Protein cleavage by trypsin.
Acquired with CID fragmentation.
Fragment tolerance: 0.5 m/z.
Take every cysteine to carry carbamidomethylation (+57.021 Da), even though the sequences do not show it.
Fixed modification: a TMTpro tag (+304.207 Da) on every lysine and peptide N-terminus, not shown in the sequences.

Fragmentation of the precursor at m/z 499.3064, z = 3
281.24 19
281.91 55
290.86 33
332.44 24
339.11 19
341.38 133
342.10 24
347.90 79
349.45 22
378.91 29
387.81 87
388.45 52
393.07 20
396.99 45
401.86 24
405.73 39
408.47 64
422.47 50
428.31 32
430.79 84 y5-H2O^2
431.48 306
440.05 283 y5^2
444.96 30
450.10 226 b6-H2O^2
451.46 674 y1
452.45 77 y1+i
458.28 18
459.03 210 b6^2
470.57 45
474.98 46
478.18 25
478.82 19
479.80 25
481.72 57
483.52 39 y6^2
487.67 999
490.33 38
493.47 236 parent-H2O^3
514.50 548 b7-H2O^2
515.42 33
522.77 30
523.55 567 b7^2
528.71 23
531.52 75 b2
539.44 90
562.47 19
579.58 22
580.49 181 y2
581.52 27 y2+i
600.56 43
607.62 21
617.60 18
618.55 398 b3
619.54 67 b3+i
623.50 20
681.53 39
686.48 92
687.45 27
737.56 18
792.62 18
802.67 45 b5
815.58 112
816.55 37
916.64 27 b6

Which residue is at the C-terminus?
K, lysine.

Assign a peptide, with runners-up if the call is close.
LLSPSNEK (near certain, 98%)

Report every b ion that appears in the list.
b2, b3, b5, b6 and b7.

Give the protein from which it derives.
Ubiquitin carboxyl-terminal hydrolase 10 (USP10, Q14694), residues 545 to 552.

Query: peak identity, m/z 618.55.
m/z 618.55 is due to b3, that is, the first 3 residues (LLS), charge 1+.